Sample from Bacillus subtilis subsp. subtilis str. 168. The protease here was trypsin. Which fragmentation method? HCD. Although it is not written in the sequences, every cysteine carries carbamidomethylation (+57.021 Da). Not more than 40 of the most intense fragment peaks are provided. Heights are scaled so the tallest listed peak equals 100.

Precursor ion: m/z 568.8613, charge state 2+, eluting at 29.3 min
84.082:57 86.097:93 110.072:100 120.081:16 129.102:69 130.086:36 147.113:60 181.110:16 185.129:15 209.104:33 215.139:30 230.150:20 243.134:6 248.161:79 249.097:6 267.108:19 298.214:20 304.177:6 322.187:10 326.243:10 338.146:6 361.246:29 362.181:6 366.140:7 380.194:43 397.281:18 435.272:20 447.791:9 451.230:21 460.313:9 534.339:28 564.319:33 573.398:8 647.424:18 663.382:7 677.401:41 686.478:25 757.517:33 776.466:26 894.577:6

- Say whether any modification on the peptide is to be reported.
  No.

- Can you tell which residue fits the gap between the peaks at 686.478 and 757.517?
  A residue mass of 71.037, that of alanine (A), matches the observed gap of 71.039.

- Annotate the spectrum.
  Imm-K-NH3 at 84.082, Imm-L/I at 86.097, Imm-H at 110.072, y1-H2O at 129.102, y1-NH3 at 130.086, y1 at 147.113, HA-CO internal at 181.110, AL internal at 185.129, HA internal at 209.104, a2 at 215.139, y2-H2O at 230.150, b2 at 243.134, y2 at 248.161, EH-H2O internal at 249.097, EH internal at 267.108, ALL internal at 298.214, HAL internal at 322.187, LLV internal at 326.243, EHA internal at 338.146, y3 at 361.246, b3-H2O at 362.181, b3 at 380.194, ALLV internal at 397.281, HALL internal at 435.272, y8(2+) at 447.791, b4 at 451.230, y4 at 460.313, b5 at 564.319, y5 at 573.398, b6 at 677.401, y6 at 686.478, y7 at 757.517, b7 at 776.466, y8 at 894.577

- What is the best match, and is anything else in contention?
  LEHALLVLTK 90%

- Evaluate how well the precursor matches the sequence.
  The calculated value is m/z 568.8555, and the resulting error is +10.2 ppm.

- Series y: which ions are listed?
  y1, y2, y3, y4, y5, y6, y7 and y8.

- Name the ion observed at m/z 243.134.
  m/z 243.134: b2, the first 2 residues (LE), charge 1+.

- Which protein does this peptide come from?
  Cyclic di-AMP receptor B (darB, O31698), residues 33 to 42.